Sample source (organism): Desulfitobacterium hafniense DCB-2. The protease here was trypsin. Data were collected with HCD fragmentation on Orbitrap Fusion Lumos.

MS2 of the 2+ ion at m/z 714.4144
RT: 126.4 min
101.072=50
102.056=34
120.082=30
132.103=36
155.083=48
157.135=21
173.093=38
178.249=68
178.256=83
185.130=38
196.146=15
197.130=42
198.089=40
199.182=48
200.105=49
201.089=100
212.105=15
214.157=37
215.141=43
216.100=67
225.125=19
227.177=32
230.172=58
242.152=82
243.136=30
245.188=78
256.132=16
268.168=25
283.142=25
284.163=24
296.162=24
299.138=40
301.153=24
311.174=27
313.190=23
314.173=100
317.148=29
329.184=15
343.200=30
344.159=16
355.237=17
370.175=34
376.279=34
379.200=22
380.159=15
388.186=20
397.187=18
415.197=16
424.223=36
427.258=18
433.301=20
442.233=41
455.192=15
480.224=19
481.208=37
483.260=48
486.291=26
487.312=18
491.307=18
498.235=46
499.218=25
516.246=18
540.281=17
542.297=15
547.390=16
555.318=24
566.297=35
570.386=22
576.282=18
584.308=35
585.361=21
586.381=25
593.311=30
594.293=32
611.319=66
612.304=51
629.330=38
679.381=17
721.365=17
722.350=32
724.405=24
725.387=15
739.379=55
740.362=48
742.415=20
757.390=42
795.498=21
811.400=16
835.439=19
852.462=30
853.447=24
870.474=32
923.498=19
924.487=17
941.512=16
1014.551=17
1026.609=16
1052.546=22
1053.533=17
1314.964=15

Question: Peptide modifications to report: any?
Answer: No modifications to list.

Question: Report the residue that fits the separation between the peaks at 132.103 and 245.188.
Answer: Peak-to-peak difference 113.085; matches leucine or isoleucine (L/I), residue mass 113.084.

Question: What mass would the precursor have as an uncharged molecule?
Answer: Applying (m/z − 1.00728) × 2 yields 1426.814 Da.

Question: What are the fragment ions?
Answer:
mz,ion
132.103,y1
245.188,y2
487.312,y4
200.105,b3
301.153,b4
415.197,b5
516.246,b6
629.330,b7
757.390,b8
870.474,b9
941.512,b10
227.177,y2-H2O
283.142,b4-H2O
397.187,b5-H2O
498.235,b6-H2O
499.218,b6-NH3
611.319,b7-H2O
612.304,b7-NH3
739.379,b8-H2O
740.362,b8-NH3
852.462,b9-H2O
853.447,b9-NH3
923.498,b10-H2O
924.487,b10-NH3
1052.546,b11-H2O
1053.533,b11-NH3
101.072,a2
296.162,int(IAE-H2O)
299.138,int(TNT-H2O)
311.174,int(NTI-H2O)
313.190,int(QIA)
314.173,int(IAE)
317.148,int(TNT)
329.184,int(NTI)
343.200,int(TIQ)
355.237,int(IQI)
388.186,int(ATNT)
427.258,int(IAEL)
442.233,int(QIAE)
102.056,immonium E

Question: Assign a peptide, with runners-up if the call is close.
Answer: GAATNTIQIAELLL
Posterior probability: 0.99
Could also be: n/a

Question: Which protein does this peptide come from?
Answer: Aspartate-semialdehyde dehydrogenase (asd, B8FQZ0), residues 316 to 329.